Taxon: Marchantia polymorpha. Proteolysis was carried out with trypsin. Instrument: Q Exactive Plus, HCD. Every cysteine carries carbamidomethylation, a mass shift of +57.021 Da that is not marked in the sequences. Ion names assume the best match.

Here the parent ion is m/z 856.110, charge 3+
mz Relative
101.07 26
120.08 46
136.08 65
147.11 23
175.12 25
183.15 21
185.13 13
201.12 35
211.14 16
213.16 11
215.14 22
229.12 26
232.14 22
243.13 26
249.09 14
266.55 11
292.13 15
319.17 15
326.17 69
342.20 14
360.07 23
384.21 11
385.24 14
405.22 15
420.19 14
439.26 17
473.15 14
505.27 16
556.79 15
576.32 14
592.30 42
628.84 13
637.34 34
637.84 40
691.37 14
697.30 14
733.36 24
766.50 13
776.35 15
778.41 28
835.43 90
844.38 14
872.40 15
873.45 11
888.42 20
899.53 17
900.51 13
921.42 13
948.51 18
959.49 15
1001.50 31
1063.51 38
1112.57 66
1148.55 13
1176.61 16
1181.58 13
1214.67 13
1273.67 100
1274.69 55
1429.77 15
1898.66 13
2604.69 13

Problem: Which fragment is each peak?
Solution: 101.07 is imm(Q), 120.08 is imm(F), 136.08 is imm(Y), 175.12 is y1, 183.15 is int LP-CO, 201.12 is a2, 211.14 is int LP, 229.12 is b2, 232.14 is y2, 292.13 is int YQ, 319.17 is y3, 326.17 is int PLD, 342.20 is int LDI, 420.19 is int TGNF, 439.26 is int LPLD, 505.27 is y5, 592.30 is y6, 637.34 is y13²⁺, 637.84 is y13²⁺ iso1, 691.37 is y7, 776.35 is b7, 778.41 is y8, 835.43 is y9, 872.40 is b8-NH3, 948.51 is y10, 1176.61 is y12, 1273.67 is y13

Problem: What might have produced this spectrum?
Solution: DLQTGNFLYQLPLDIGSVSSVSGR
P(correct): 0.99

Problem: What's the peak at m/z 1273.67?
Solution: The signal at m/z 1273.67 corresponds to y13, namely the last 13 residues (PLDIGSVSSVSGR), charge 1+.

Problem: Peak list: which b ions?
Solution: b2 and b7.